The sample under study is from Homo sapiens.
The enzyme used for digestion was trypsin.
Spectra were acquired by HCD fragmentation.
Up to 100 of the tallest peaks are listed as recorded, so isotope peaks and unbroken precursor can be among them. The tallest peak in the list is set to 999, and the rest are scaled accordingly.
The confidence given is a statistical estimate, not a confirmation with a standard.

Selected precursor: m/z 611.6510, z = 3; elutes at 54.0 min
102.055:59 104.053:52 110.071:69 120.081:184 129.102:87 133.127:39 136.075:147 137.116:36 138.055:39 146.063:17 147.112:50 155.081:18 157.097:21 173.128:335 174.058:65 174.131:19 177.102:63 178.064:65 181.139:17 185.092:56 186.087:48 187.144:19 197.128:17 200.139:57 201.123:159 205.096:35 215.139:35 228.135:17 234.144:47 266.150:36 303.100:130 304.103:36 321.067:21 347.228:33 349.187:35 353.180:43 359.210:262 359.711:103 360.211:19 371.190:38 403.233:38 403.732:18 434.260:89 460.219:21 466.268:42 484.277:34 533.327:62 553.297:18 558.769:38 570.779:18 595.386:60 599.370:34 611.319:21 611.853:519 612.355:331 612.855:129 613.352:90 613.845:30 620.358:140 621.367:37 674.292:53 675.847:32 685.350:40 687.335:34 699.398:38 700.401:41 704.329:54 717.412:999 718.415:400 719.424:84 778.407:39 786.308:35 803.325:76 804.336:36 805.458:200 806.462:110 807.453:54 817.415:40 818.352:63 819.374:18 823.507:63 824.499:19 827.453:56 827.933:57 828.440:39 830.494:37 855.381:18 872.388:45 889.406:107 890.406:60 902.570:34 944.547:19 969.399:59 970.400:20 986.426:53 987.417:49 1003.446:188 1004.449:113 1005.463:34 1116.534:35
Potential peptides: {"SLDKMENANIPSVSLSK": "99%"}
PTMs: none | Molecular formula: C77H133N21O28S | Calculated mass: 1831.9350 Da | Mass error: -2.1 ppm | Explained intensity: 51% | Source protein: Type II inositol 1,4,5-trisphosphate 5-phosphatase (INPP5B, P32019) | Protein positions: 658-674 | Measured neutral mass: 1831.931 Da
Fragment matches: 147.11 y1; 234.14 y2; 347.23 y3; 434.26 y4; 533.33 y5; 620.36 y6; 717.41 y7; 359.21 y7++; 830.49 y8; 201.12 b2; 704.33 b6; 889.41 b8; 1003.45 b9; 1116.53 b10; 558.77 b10++; 129.10 y1-H2O; 699.40 y7-H2O; 986.43 b9-NH3; 173.13 a2; 157.10 PS-CO internal; 185.09 PS internal; 186.09 NA internal; 200.14 NI-CO internal; 228.14 NI internal; 371.19 PSVS internal; 484.28 PSVSL internal; 102.06 Imm-E; 104.05 Imm-M; 174.13 a2 M+1; 359.71 y7++ M+1; 360.21 y7++ M+2; 621.37 y6 M+1; 718.42 y7 M+1; 719.42 y7 M+2; 890.41 b8 M+1; 1004.45 b9 M+1